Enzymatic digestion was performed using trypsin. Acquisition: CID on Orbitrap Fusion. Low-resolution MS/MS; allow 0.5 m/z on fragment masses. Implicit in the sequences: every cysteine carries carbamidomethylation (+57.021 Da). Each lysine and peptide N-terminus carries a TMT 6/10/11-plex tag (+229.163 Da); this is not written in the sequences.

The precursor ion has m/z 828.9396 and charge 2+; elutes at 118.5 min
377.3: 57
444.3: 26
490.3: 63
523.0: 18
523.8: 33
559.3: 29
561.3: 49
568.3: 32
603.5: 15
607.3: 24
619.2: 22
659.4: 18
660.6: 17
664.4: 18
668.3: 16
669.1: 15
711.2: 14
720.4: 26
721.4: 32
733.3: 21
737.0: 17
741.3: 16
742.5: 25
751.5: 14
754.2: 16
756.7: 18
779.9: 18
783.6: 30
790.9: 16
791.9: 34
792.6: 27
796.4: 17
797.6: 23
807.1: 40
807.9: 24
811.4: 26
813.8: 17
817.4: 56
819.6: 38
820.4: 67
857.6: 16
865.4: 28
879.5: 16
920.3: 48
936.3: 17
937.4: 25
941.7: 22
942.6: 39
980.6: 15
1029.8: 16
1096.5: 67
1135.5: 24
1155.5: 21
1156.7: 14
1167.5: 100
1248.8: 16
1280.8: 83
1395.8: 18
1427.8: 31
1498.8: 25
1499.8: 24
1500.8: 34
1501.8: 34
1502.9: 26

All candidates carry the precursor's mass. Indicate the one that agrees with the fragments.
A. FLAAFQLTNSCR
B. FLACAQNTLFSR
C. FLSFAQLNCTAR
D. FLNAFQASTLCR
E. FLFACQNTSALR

B (FLACAQNTLFSR).

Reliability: firm
Peak annotations: 1167.5 = y10, 1280.8 = y11, 1096.5 = y9, 820.4 = prec-H2O^2+, 490.3 = b2, 377.3 = b1, 561.3 = b3, 721.4 = b4, 865.4 = y7, 1135.5 = b8, 1395.8 = b10, 936.3 = y8, 1248.8 = b9